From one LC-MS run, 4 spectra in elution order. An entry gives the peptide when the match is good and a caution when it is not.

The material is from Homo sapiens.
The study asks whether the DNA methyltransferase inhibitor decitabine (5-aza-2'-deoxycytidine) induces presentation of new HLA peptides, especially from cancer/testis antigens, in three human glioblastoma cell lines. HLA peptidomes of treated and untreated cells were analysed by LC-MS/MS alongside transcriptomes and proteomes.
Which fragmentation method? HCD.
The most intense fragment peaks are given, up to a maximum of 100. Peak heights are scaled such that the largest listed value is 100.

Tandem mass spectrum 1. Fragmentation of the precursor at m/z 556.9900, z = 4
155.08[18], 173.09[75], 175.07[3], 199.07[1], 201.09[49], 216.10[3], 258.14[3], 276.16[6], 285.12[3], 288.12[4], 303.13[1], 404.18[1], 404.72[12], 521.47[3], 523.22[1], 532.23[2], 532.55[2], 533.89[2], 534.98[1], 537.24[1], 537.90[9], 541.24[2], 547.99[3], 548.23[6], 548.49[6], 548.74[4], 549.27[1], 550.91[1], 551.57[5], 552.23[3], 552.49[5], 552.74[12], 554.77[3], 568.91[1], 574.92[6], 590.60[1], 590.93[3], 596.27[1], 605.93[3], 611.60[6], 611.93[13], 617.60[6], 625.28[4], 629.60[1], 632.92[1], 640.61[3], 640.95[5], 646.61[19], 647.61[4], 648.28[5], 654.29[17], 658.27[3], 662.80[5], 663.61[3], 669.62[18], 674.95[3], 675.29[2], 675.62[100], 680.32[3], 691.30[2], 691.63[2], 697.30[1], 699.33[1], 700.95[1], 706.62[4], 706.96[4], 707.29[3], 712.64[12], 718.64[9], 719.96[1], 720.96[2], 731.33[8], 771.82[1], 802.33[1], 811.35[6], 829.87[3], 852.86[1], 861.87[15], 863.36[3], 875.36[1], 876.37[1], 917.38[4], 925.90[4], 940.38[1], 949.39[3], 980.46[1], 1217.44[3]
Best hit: AESSQTC(cam)HSEQGDKKM(ox)EEK - 99%
Annotation:
* 173.09 = a2
* 175.07 = int(SS)
* 201.09 = b2
* 216.10 = int(SQ)
* 258.14 = y2-H2O
* 276.16 = y2
* 285.12 = int(SSQ-H2O)
* 288.12 = b3
* 303.13 = int(SSQ)
* 404.18 = int(SSQT)
* 404.72 = y6++
* 541.24 = y13+++
* 552.23 = y4
* 552.49 = precursor-H2O++++
* 552.74 = precursor-NH3++++
* 554.77 = y9++
* 574.92 = y14+++
* 617.60 = y15+++
* 646.61 = y16+++
* 654.29 = y11-NH3++
* 662.80 = y11++
* 675.62 = y17+++
* 680.32 = y5
* 718.64 = y18+++
* 731.33 = y12++
* 811.35 = y13++
* 852.86 = y14-H2O++
* 861.87 = y14++
* 917.38 = y15-NH3++
* 925.90 = y15++
* 980.46 = y8

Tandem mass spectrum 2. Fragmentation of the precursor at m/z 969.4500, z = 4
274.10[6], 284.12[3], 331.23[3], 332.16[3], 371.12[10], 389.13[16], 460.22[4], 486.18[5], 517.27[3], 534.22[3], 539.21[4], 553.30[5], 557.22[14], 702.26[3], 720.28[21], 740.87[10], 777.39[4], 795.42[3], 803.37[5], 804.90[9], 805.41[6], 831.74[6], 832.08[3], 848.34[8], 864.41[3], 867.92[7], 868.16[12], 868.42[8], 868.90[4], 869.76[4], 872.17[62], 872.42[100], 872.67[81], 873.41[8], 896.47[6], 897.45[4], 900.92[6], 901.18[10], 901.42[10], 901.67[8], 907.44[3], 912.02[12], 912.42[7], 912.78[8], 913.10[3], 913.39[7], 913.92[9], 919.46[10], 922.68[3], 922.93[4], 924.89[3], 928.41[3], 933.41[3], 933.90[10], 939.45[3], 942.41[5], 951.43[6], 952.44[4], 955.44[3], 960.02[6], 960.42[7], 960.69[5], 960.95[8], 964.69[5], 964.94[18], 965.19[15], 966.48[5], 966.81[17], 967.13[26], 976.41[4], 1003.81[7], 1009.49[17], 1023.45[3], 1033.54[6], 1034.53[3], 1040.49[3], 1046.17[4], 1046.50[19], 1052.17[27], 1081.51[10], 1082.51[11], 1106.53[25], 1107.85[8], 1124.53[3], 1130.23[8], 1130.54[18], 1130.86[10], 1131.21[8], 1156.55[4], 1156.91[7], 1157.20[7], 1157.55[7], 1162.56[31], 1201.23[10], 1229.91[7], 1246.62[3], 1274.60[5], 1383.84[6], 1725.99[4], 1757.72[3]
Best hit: GESDPAYQQYQDAANNLREDYKFHHTFSTEIAK at M+1 - 75%; alternatively GESDPAYQQYQ(deam)DAANNLREDYKFHHTFSTEIAK - 5%
Annotation (first sequence):
* 274.10 = b3
* 284.12 = int(DPA)
* 331.23 = y3
* 332.16 = int(PAY)
* 371.12 = b4-H2O
* 389.13 = b4
* 460.22 = int(PAYQ)
* 486.18 = b5
* 517.27 = y9++
* 539.21 = b6-H2O
* 557.22 = b6
* 720.28 = b7
* 795.42 = y7
* 804.90 = y13++
* 848.34 = b8
* 869.76 = y22+++
* 896.47 = y8
* 900.92 = y30++++
* 922.68 = y31++++
* 922.93 = y31++++ isotope
* 964.69 = precursor-H2O++++
* 964.94 = precursor-NH3++++
* 965.19 = precursor-NH3++++ isotope
* 966.81 = y24+++
* 976.41 = b9
* 1009.49 = y25+++
* 1033.54 = y9
* 1052.17 = y26+++
* 1106.53 = y27+++
* 1162.56 = y29+++
* 1229.91 = y31+++
* 1246.62 = y21++

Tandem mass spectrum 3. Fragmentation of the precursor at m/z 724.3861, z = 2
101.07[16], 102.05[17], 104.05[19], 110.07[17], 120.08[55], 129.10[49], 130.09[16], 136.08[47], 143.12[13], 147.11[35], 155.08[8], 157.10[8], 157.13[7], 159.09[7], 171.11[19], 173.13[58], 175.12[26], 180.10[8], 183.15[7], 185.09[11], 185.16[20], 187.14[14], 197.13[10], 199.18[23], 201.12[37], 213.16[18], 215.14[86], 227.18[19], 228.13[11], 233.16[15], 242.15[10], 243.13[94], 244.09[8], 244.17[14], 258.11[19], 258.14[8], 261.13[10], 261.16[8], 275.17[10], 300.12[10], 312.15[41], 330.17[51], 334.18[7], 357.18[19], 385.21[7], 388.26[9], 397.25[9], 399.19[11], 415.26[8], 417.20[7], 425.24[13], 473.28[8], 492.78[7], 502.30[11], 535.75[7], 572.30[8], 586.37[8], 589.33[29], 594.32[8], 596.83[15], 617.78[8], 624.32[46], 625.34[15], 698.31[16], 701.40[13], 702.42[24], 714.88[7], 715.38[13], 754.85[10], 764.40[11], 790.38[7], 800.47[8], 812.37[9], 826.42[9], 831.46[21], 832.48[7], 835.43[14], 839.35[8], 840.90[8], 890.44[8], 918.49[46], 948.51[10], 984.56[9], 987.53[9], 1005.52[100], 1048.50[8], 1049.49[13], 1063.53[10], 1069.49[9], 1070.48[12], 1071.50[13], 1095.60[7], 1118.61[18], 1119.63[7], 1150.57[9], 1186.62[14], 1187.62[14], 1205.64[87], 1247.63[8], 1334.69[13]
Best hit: IESLSSQ(deam)LSNLQK - 99%
Annotation:
* 101.07 = immonium Q
* 102.05 = immonium E
* 129.10 = y1-H2O
* 130.09 = y1-NH3
* 147.11 = y1
* 173.13 = int(SL-CO)
* 201.12 = int(SL)
* 215.14 = a2
* 228.13 = int(NL)
* 242.15 = int(LQ)
* 243.13 = b2
* 258.14 = y2-NH3
* 275.17 = y2
* 312.15 = b3-H2O
* 330.17 = b3
* 388.26 = y3
* 417.20 = int(ESLS)
* 425.24 = b4-H2O
* 502.30 = y4
* 572.30 = y5-NH3
* 589.33 = y5
* 594.32 = y11-H2O++
* 702.42 = y6
* 715.38 = precursor-H2O++
* 831.46 = y7
* 918.49 = y8
* 1005.52 = y9
* 1118.61 = y10
* 1187.62 = y11-H2O
* 1205.64 = y11
* 1334.69 = y12

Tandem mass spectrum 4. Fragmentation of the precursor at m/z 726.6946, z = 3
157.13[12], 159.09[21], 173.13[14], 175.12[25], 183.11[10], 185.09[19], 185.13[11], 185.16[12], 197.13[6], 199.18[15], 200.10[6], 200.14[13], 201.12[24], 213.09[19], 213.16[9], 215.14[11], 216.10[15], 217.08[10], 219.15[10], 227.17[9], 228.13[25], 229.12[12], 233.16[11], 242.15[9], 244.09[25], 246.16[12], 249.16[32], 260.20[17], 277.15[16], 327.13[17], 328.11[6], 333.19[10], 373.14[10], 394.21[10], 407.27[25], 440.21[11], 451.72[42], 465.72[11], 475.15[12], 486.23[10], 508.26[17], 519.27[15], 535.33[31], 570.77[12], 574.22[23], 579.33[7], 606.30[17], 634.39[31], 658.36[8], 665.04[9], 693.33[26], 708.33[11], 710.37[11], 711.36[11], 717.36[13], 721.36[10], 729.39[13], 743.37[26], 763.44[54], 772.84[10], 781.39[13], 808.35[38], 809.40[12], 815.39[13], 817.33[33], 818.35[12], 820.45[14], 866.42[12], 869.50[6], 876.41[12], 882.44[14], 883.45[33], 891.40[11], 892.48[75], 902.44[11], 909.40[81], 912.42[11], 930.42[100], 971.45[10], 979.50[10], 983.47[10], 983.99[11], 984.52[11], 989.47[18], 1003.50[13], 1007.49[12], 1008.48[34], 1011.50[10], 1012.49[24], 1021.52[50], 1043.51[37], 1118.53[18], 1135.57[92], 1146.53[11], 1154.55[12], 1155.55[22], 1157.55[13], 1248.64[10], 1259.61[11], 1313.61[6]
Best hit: DPDM(ox)VKDIINEEEVQFLK - 99%
Annotation:
* 185.09 = a2
* 213.09 = b2
* 260.20 = y2
* 328.11 = b3
* 373.14 = int(NEE)
* 407.27 = y3
* 465.72 = b8++
* 475.15 = b4
* 535.33 = y4
* 570.77 = b10-NH3++
* 574.22 = b5
* 634.39 = y5
* 708.33 = b12++
* 763.44 = y6
* 772.84 = b13++
* 817.33 = b7
* 866.42 = b8-CH4SO
* 892.48 = y7
* 912.42 = b8-H2O
* 930.42 = b8
* 979.50 = b9-CH4SO
* 1003.50 = y8-H2O
* 1007.49 = b17-H2O++
* 1021.52 = y8
* 1043.51 = b9
* 1118.53 = y9-NH3
* 1135.57 = y9
* 1157.55 = b10
* 1248.64 = y10